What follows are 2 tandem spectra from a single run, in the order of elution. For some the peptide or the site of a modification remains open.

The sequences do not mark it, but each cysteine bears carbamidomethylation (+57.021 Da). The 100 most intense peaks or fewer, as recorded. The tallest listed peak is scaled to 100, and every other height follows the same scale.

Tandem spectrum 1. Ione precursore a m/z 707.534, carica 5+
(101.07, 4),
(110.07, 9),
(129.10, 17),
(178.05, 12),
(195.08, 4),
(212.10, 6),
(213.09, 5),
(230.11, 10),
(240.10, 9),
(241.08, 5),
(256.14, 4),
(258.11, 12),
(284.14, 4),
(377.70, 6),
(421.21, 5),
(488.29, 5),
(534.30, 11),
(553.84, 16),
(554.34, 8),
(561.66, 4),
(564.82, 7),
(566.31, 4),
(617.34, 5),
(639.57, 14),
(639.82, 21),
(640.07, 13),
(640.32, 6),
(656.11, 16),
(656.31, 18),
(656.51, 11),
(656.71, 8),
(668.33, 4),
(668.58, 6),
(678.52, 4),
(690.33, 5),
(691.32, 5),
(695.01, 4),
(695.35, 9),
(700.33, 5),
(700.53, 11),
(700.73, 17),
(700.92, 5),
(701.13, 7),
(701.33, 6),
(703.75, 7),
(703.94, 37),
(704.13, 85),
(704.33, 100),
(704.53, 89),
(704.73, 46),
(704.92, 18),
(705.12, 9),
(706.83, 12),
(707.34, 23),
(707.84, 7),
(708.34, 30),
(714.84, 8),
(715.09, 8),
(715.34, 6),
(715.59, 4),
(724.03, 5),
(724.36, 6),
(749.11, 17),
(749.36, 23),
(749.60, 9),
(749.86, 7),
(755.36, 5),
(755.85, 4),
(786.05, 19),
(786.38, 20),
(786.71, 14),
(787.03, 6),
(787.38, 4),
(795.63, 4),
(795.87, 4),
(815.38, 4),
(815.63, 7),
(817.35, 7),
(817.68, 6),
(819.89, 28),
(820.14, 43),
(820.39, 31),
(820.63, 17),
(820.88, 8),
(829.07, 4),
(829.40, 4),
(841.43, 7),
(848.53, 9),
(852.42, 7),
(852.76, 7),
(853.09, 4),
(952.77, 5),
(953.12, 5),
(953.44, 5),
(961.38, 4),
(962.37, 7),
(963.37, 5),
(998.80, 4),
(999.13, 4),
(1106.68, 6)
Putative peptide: QEPWHGEN[Deamidated]AKGESGQSTNREQDLLSHEQKGR (prob. 55%); QEPWHGENAKGESGQSTN[Deamidated]REQDLLSHEQKGR (prob. 15%); QEPWHGENAKGESGQSTNREQ[Deamidated]DLLSHEQKGR (prob. 10%); QEPWHGENAKGESGQ[Deamidated]STNREQDLLSHEQKGR (prob. 10%)
The site of the modification is ambiguous.
Peak labels, taking the likeliest candidate: 101.07 a1+ | 110.07 imm H | 230.11 a2+ | 240.10 b2-H2O+ | 241.08 b2-NH3+ | 258.11 b2+ | 377.70 y6++ | 421.21 y7++ | 488.29 y4+ | 534.30 y9++ | 617.34 y5+ | 656.11 y29^5 | 656.31 y29^5 iso1 | 656.51 y29^5 iso2 | 656.71 y29^5 iso3 | 695.01 y18+++ | 703.94 precursor-H2O^5 | 704.13 precursor-NH3^5 | 704.33 precursor-NH3^5 iso1 | 704.53 precursor-NH3^5 iso2 | 704.73 precursor-NH3^5 iso3 | 724.03 y19+++ | 724.36 y19+++ iso1 | 786.05 y21+++ | 786.38 y21+++ iso1 | 786.71 y21+++ iso2 | 841.43 y7+ | 852.42 y23+++ | 852.76 y23+++ iso1 | 853.09 y23+++ iso2 | 952.77 y26+++ | 961.38 b8-H2O+ | 962.37 b8-NH3+ | 963.37 b8-NH3+ iso1

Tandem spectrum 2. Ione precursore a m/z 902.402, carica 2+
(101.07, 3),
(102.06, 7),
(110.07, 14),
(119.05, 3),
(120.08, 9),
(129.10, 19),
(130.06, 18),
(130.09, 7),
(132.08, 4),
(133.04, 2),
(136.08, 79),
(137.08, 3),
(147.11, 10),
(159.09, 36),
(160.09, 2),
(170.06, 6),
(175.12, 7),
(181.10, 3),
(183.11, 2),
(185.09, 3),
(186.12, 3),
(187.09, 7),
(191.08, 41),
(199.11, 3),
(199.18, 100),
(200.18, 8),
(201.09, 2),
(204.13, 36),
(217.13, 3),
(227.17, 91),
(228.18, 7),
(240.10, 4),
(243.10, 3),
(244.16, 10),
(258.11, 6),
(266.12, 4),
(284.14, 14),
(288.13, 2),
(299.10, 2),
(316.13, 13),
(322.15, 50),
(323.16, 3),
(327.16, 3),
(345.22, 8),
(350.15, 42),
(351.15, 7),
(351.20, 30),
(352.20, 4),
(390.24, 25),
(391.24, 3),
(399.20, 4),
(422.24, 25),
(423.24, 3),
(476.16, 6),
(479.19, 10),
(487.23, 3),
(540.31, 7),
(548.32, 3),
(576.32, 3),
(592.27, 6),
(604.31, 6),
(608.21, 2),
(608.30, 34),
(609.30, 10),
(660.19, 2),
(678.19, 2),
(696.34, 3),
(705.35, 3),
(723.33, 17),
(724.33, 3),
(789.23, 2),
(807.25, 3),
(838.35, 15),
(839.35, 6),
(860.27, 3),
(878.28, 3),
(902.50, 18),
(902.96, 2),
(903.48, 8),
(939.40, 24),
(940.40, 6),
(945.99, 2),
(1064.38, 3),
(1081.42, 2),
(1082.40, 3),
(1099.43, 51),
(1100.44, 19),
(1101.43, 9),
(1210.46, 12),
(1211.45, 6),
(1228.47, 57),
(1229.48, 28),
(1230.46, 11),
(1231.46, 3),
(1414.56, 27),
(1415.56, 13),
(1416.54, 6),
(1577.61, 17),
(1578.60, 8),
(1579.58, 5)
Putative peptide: LIYWECTDDGEAFGK (prob. 99%)
Peak labels: 102.06 imm E | 120.08 imm F | 129.10 y1-H2O+ | 130.09 y1-NH3+ | 133.04 imm C(cam) | 136.08 imm Y | 137.08 imm Y iso1 | 147.11 y1+ | 159.09 imm W | 160.09 imm W iso1 | 186.12 y2-H2O+ | 199.18 a2+ | 200.18 a2+ iso1 | 201.09 int. EA | 204.13 y2+ | 227.17 b2+ | 228.18 b2+ iso1 | 240.10 int. GEA-H2O | 258.11 int. GEA | 288.13 int. WE-CO | 316.13 int. WE | 322.15 int. YW-CO | 323.16 int. YW-CO iso1 | 350.15 int. YW | 351.15 int. YW iso1 | 351.20 y3+ | 352.20 y3+ iso1 | 390.24 b3+ | 391.24 b3+ iso1 | 422.24 y4+ | 423.24 y4+ iso1 | 476.16 int. WEC | 479.19 int. YWE | 548.32 a4+ | 576.32 b4+ | 608.30 y6+ | 609.30 y6+ iso1 | 705.35 b5+ | 723.33 y7+ | 838.35 y8+ | 939.40 y9+ | 940.40 y9+ iso1 | 1081.42 y10-H2O+ | 1082.40 y10-NH3+ | 1099.43 y10+ | 1100.44 y10+ iso1 | 1210.46 y11-H2O+ | 1211.45 y11-NH3+ | 1228.47 y11+ | 1229.48 y11+ iso1 | 1414.56 y12+ | 1415.56 y12+ iso1 | 1577.61 y13+

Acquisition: The biological source of the sample is Homo sapiens. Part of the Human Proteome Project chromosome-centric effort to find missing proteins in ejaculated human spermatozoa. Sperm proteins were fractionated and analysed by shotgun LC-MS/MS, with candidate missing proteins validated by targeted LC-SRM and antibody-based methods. Protein digestion was performed with trypsin. Method used for fragmentation: HCD.